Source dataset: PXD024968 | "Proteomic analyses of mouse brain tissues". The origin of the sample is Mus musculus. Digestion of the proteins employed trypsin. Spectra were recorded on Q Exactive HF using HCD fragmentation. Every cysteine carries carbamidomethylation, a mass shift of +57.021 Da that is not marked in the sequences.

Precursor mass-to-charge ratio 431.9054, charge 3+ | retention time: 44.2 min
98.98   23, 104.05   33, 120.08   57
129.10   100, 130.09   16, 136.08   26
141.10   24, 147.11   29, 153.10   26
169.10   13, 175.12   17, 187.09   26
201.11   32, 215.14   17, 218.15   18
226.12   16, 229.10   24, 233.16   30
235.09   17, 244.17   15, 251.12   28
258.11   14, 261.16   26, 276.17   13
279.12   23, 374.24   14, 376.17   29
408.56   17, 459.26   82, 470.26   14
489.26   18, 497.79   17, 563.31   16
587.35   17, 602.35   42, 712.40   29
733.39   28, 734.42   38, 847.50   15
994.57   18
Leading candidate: APMFIFKPQSK
Confidence: confident, 99%
PTMs: none; Precursor error: -0.6 ppm; Bond coverage: 7 of 10; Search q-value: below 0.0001; Protein: Myotilin (Myot, Q9JIF9); Protein positions: 346-356; Protein's organism: Mus musculus
Peak assignments: 104.05 imm(M), 120.08 imm(F), 129.10 y1-H2O, 130.09 y1-NH3, 141.10 a2, 147.11 y1, 169.10 b2, 376.17 internal PMF, 459.26 y4, 497.79 y8++, 563.31 y9++, 587.35 y5, 734.42 y6, 847.50 y7, 994.57 y8